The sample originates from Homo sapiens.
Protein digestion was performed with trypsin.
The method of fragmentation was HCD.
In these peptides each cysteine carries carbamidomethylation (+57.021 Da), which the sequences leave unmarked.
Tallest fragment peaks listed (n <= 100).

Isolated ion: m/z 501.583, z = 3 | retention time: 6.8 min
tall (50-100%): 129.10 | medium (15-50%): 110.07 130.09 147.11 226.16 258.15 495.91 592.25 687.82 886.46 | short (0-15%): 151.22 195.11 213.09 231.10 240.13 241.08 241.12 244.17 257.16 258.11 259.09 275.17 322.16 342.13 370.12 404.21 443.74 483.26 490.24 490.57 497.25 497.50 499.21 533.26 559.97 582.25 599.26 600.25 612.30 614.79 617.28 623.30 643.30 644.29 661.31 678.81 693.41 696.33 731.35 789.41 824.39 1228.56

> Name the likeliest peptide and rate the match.
KEEETPKQEEQK (confidence 99%)

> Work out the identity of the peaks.
129.10 -> y(1)-H2O, 130.09 -> y(1)-NH3, 147.11 -> y(1), 213.09 -> internal ET-H2O, 226.16 -> internal PK, 231.10 -> internal ET, 240.13 -> b(2)-H2O, 241.08 -> internal EE-H2O, 241.12 -> b(2)-NH3, 257.16 -> y(2)-H2O, 258.11 -> internal QE, 258.15 -> b(2), 259.09 -> internal EE, 275.17 -> y(2), 322.16 -> y(5)-H2O++, 404.21 -> y(3), 443.74 -> y(7)++, 483.26 -> internal PKQE, 495.91 -> p-NH3+++, 499.21 -> b(4)-NH3, 533.26 -> y(4), 599.26 -> b(5)-H2O, 600.25 -> b(5)-NH3, 612.30 -> internal PKQEE, 614.79 -> b(10)++, 617.28 -> b(5), 623.30 -> y(10)++, 643.30 -> y(5)-H2O, 644.29 -> y(5)-NH3, 661.31 -> y(5), 678.81 -> b(11)++, 687.82 -> y(11)++, 696.33 -> b(6)-H2O, 789.41 -> y(6), 886.46 -> y(7), 1228.56 -> b(10)

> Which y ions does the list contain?
y1, y2, y3, y4, y5, y6, y7, y10 and y11.

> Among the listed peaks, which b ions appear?
b2, b5, b10 and b11.